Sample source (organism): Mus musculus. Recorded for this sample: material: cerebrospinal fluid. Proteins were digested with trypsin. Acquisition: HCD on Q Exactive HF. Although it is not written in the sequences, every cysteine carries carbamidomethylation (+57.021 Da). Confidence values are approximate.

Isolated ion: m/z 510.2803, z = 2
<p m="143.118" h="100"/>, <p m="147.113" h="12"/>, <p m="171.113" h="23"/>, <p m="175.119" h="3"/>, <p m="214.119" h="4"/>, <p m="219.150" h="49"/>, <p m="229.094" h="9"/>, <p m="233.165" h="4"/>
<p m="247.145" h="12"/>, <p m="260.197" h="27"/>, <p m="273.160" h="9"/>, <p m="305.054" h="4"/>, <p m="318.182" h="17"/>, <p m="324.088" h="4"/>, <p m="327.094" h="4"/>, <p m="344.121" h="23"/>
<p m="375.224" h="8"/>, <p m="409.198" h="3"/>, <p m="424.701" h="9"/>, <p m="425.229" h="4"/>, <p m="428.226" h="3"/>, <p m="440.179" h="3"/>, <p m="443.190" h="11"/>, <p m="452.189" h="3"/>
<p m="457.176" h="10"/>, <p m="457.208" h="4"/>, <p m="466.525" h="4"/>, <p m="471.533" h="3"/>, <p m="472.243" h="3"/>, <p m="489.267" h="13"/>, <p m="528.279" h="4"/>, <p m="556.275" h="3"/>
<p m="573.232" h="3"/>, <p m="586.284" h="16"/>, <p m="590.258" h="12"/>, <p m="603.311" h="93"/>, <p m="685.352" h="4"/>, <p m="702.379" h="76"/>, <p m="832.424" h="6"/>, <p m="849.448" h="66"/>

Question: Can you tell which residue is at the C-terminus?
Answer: Lysine (K).

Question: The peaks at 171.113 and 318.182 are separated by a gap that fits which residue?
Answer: The difference is 147.069, which corresponds to phenylalanine (F), residue mass 147.068.

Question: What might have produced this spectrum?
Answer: GLFVNNDLK - 99%

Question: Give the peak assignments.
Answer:
147.113 → y1
260.197 → y2
375.224 → y3
489.267 → y4
603.311 → y5
702.379 → y6
849.448 → y7
425.229 → y7 2+
171.113 → b2
318.182 → b3
472.243 → y4-NH3
586.284 → y5-NH3
685.352 → y6-NH3
832.424 → y7-NH3
143.118 → a2
214.119 → internal-VN
219.150 → internal-FV-CO
229.094 → internal-NN
247.145 → internal-FV
344.121 → internal-NND
443.190 → internal-VNND
457.208 → internal-NNDL